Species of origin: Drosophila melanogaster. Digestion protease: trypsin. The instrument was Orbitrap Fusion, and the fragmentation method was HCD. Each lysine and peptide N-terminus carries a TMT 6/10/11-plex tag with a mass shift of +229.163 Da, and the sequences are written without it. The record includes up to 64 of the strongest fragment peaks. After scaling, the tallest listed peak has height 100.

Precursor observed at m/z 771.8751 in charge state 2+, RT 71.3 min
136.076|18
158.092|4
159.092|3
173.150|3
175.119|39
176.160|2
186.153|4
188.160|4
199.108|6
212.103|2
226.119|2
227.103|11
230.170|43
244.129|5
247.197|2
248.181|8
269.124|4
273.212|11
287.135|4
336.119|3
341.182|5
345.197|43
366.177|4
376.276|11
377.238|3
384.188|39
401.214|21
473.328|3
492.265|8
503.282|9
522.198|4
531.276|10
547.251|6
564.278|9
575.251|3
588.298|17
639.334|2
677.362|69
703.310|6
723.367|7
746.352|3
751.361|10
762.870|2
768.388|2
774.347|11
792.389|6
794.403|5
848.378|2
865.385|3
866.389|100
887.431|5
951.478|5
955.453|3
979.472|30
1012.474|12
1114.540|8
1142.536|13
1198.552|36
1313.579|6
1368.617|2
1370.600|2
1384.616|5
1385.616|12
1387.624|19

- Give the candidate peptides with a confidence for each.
  DWGYDLYPER
ID confidence: 0.99

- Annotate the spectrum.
  b5 at 866.39; y5 at 677.36; cleaved tag at 230.17; b1 at 345.20; y3-NH3 at 384.19; y1 at 175.12; y9 at 1198.55; b6 at 979.47; y3 at 401.21; imm. Y at 136.08; b3 at 588.30; b7 at 1142.54; y8 at 1012.47; PE internal at 227.10; b4 at 751.36; b2 at 531.28; y4 at 564.28; a2 at 503.28; a7 at 1114.54; a4 at 723.37; y6 at 792.39; PE-CO internal at 199.11; y4-NH3 at 547.25; a6 at 951.48; y2-NH3 at 287.14; WGYD internal at 522.20; y1-NH3 at 158.09; GYD internal at 336.12; imm. W at 159.09; y7 at 955.45; b5-H2O at 848.38; precursor-H2O++ at 762.87

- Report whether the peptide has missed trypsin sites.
  Missed sites: 0.